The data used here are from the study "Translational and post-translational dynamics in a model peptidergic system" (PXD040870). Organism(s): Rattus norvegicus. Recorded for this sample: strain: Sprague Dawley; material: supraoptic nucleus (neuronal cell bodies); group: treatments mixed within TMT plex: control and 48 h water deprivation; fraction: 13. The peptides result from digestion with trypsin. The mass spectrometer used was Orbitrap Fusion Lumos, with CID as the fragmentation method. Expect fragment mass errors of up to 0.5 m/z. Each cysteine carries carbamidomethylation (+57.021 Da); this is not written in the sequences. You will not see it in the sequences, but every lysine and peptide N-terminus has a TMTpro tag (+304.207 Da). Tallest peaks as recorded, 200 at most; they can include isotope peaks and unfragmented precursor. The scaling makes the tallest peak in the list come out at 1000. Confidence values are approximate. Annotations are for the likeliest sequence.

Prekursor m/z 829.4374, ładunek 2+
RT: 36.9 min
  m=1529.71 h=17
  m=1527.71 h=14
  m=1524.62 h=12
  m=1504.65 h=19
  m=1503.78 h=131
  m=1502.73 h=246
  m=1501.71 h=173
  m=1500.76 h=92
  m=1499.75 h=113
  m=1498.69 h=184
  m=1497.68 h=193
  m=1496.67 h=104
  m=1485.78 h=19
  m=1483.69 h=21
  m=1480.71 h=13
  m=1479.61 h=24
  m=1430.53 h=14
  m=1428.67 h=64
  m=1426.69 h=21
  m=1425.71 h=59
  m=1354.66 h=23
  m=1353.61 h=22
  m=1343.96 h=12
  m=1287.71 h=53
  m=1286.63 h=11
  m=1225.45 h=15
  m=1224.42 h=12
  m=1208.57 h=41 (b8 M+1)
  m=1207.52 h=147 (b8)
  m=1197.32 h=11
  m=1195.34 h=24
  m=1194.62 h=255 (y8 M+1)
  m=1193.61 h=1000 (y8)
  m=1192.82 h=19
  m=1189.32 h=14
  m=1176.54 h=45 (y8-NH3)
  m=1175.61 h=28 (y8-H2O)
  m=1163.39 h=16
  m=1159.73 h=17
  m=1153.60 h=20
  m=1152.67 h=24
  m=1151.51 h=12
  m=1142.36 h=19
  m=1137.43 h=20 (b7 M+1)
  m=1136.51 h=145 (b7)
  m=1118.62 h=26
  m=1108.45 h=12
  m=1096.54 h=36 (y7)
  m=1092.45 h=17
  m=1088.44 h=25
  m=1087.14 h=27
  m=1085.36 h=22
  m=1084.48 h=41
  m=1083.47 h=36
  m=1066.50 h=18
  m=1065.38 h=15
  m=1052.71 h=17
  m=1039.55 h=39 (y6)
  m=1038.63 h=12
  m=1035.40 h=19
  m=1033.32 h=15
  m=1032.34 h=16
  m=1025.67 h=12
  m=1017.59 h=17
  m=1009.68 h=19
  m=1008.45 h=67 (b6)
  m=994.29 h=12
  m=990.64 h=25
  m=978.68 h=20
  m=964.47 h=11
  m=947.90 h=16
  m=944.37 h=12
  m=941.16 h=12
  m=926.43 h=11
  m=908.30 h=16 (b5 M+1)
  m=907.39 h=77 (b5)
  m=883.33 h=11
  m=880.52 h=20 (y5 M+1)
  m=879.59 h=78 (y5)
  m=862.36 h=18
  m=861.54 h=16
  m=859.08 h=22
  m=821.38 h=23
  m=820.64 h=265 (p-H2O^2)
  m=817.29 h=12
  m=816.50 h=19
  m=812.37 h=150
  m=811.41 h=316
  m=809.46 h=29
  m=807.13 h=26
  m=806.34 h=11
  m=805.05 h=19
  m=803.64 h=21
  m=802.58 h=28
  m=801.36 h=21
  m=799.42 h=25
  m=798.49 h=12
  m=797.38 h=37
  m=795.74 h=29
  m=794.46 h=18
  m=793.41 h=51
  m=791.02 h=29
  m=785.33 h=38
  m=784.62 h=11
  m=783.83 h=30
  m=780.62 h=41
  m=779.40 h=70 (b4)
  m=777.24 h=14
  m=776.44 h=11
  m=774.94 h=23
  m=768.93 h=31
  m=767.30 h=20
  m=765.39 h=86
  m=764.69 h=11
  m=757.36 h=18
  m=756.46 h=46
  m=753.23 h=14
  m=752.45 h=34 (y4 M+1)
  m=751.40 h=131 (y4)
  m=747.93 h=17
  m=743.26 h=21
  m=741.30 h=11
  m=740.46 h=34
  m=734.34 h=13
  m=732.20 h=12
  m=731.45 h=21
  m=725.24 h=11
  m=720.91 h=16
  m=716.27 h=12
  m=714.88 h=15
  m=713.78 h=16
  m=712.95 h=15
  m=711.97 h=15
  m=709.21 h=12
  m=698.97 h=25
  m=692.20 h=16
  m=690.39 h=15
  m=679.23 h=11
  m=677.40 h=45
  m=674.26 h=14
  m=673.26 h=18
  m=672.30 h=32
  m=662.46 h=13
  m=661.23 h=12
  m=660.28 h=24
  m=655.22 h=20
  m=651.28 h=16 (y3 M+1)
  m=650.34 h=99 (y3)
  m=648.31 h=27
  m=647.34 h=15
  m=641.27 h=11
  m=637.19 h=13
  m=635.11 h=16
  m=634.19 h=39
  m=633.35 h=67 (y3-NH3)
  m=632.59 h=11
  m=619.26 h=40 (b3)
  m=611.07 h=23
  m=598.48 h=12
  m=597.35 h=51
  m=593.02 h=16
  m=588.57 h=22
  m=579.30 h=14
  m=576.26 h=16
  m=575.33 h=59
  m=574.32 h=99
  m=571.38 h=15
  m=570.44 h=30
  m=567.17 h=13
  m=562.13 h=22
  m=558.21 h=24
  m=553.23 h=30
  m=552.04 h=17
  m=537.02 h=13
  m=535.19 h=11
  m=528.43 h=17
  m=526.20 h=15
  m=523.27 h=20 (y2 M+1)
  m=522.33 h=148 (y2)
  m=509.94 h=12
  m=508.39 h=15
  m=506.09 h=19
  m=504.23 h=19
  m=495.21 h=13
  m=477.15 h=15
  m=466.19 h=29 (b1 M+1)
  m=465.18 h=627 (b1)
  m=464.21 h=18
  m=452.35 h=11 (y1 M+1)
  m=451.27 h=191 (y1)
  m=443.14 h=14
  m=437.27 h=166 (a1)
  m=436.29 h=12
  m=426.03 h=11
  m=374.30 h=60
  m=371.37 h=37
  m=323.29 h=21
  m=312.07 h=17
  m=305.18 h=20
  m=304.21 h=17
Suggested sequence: CPGCQTQAK [very strong, 99%]
Modified residues: only the fixed ones; Chemical formula: C56[13C]14H118N16[15N]4O21S2; Theoretical neutral mass: 1656.8573 Da; Mass error: +1.8 ppm; Explained intensity: 43%; Species: Rattus norvegicus